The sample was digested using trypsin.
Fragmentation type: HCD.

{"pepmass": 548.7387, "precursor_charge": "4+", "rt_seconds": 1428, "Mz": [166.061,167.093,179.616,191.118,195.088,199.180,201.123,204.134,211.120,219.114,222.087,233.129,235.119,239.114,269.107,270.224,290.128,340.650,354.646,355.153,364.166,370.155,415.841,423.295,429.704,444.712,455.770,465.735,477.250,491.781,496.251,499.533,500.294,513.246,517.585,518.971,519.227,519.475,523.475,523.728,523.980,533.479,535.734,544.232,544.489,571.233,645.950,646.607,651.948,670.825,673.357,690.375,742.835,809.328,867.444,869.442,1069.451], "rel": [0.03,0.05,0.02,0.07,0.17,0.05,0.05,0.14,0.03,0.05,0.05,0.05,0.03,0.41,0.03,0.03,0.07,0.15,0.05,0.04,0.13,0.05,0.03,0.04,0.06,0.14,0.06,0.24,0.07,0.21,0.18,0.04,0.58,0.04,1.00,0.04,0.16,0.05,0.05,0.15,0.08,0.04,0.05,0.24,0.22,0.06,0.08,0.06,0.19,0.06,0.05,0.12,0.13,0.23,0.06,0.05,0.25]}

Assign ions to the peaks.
[(204.134, "y_2"), (364.166, "y_3"), (477.250, "y_4"), (1069.451, "y_9"), (742.835, "y_13++"), (651.948, "y_17+++"), (523.475, "y_18++++"), (239.114, "b_2"), (370.155, "b_3"), (571.233, "b_5"), (354.646, "b_6++"), (809.328, "b_7"), (211.120, "a_2"), (544.232, "prec-H2O++++"), (544.489, "prec-NH3++++")]

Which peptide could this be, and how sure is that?
THMNSHTGEKPYGC(+57.02)DLC(+57.02)GK, very strong